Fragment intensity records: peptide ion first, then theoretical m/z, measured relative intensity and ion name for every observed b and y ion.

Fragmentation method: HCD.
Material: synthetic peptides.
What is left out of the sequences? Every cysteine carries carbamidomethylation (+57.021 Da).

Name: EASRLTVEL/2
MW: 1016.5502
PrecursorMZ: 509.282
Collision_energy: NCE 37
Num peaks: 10
132.10 100 y1
201.09 5 b2
261.14 7 y2
444.22 22 b4
557.30 7 b5
658.35 68 b6
757.42 52 b7
817.48 22 y7
886.46 46 b8
888.51 6 y8

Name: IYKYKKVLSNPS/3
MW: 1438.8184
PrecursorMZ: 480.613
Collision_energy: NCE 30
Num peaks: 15
106.05 8 y1
203.10 100 y2
277.15 11 b2
405.25 2 b3
412.76 1 b6 2+
462.29 3 b7 2+
518.30 1 y9 2+
518.83 6 b8 2+
562.35 13 b9 2+
568.31 3 b4
582.34 3 y10 2+
619.37 49 b10 2+
663.87 7 y11 2+
696.41 1 b5
923.57 2 b7

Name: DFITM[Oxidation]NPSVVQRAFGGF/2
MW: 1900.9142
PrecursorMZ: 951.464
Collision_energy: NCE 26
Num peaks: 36
166.09 5 y1
223.11 7 y2
263.10 40 b2
280.13 9 y3
376.19 23 b3
427.20 19 y4
477.23 24 b4
498.23 6 y5
582.81 5 y11 2+
624.27 16 b5
639.83 4 y12 2+
654.34 29 y6
702.85 5 b12 2+
713.35 7 y13 2+
738.31 27 b6
763.87 31 y14 2+
782.39 39 y7
811.90 13 b14 2+
820.42 12 y15 2+
835.37 3 b7
840.41 7 b15 2+
868.92 7 b16 2+
881.46 57 y8
922.40 2 b8
980.53 11 y9
1021.47 8 b9
1067.56 11 y10
1120.53 6 b10
1164.62 100 y11
1248.59 2 b11
1278.66 37 y12
1404.69 4 b12
1425.69 12 y13
1475.73 8 b13
1526.74 14 y14
1622.80 2 b14

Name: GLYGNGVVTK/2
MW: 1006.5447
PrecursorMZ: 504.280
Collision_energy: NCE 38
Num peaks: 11
147.11 55 y1
171.11 32 b2
248.16 83 y2
334.18 2 b3
347.23 69 y3
391.20 3 b4
446.30 9 y4
503.32 28 y5
617.36 25 y6
674.38 100 y7
837.45 40 y8

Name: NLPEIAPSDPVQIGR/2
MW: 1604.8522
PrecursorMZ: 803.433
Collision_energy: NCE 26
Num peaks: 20
228.13 7 b2
232.14 4 y2
325.19 3 b3
345.22 2 y3
454.23 6 b4
473.28 1 y4
484.76 4 y9 2+
520.28 2 y10 2+
567.31 8 b5
638.35 14 b6
669.40 18 y6
689.87 100 y13 2+
746.41 2 y14 2+
784.43 1 y7
871.46 2 y8
968.52 78 y9
1039.55 33 y10
1152.64 9 y11
1281.68 3 y12
1378.73 13 y13

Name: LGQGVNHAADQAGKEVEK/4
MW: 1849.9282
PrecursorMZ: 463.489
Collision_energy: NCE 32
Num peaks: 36
147.11 44 y1
171.11 35 b2
276.16 17 y2
299.17 6 b3
316.68 3 y5 2+
345.20 11 y6 2+
375.22 18 y3
380.71 15 y7 2+
428.22 8 y12 3+
444.74 14 y8 2+
466.23 13 y13 3+
482.24 4 b10 2+
499.25 4 y14 3+
502.26 8 y9 2+
504.27 23 y4
518.26 49 y15 3+
537.77 17 y10 2+
546.27 2 b11 2+
560.95 3 y16 3+
568.95 20 b17 3+
573.29 29 y11 2+
579.96 45 y17 3+
581.78 2 b12 2+
632.36 9 y5
641.82 34 y12 2+
689.38 64 y6
698.84 40 y13 2+
748.38 8 y14 2+
760.42 42 y7
776.89 100 y15 2+
777.40 80 b8
888.48 7 y8
963.46 2 b10
1003.51 9 y9
1074.54 17 y10
1145.58 12 y11

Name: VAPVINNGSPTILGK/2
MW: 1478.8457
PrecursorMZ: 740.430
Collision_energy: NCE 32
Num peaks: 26
147.11 8 y1
171.11 12 b2
204.13 39 y2
268.17 29 b3
317.22 38 y3
367.23 17 b4
430.30 8 y4
480.32 6 b5
500.77 1 y10 2+
531.35 1 y5
557.32 5 y11 2+
594.36 1 b6
606.85 1 y12 2+
628.40 43 y6
655.38 100 y13 2+
690.90 9 y14 2+
708.40 1 b7
715.43 11 y7
772.46 30 y8
852.46 2 b9
886.50 26 y9
1000.54 68 y10
1113.63 63 y11
1163.64 1 b12
1212.69 11 y12
1309.75 10 y13

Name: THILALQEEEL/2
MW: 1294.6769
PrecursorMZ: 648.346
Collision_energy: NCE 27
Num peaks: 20
132.10 33 y1
239.11 18 b2
261.14 25 y2
325.21 6 b6 2+
352.20 31 b3
389.23 22 b7 2+
390.19 8 y3
453.76 39 b8 2+
465.28 34 b4
518.28 26 b9 2+
519.23 7 y4
536.32 78 b5
582.80 14 b10 2+
647.29 10 y5
649.40 100 b6
777.46 82 b7
831.41 2 y7
906.50 70 b8
1035.55 79 b9
1164.59 36 b10

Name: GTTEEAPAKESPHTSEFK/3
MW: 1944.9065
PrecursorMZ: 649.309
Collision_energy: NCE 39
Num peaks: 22
147.11 56 y1
159.08 42 b2
294.18 100 y2
374.68 10 y6 2+
423.21 17 y7 2+
466.73 5 y8 2+
510.26 37 y4
531.25 7 y9 2+
595.30 34 y10 2+
611.30 60 y5
630.81 24 y11 2+
679.34 77 y12 2+
714.86 17 y13 2+
748.36 40 y6
779.38 5 y14 2+
843.90 5 y15 2+
845.42 75 y7
932.45 47 y8
1061.49 56 y9
1189.58 26 y10
1260.62 25 y11
1357.67 21 y12

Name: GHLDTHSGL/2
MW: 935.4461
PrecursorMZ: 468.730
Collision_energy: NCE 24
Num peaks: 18
132.10 6 y1
189.12 5 y2
195.09 100 b2
276.16 18 y3
308.17 26 b3
331.16 22 b6 2+
374.67 45 b7 2+
403.18 28 b8 2+
413.21 6 y4
423.20 21 b4
440.22 18 y8 2+
514.26 23 y5
524.25 4 b5
629.29 37 y6
661.31 18 b6
742.37 84 y7
748.34 2 b7
805.36 2 b8